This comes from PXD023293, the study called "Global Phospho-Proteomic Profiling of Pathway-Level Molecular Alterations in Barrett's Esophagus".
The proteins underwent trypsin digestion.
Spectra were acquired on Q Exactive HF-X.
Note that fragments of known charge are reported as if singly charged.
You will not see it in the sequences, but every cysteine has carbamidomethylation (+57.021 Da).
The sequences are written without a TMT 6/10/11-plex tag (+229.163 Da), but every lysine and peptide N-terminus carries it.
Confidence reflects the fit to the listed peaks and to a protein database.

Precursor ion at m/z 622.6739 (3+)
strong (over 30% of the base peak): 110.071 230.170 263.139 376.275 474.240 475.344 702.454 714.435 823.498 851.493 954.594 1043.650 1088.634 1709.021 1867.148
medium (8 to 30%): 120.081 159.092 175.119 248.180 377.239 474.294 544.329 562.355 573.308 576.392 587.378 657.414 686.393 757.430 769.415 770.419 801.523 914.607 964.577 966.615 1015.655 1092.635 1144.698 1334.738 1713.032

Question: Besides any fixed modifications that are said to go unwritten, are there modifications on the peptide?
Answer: No, none.

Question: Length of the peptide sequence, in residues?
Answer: Residues: 16.

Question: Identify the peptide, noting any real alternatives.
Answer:
1. TNVLGHLQQGGAPTPF (99%)

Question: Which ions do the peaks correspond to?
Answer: 110.071: H immonium; 120.081: F immonium; 230.170: cleaved tag; 263.139: y2; 544.329: b3; 657.414: b4; 714.435: b5; 823.498: a6; 851.493: b6; 964.577: b7; 1092.635: b8; 1334.738: b11

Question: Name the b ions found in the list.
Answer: b3, b4, b5, b6, b7, b8 and b11.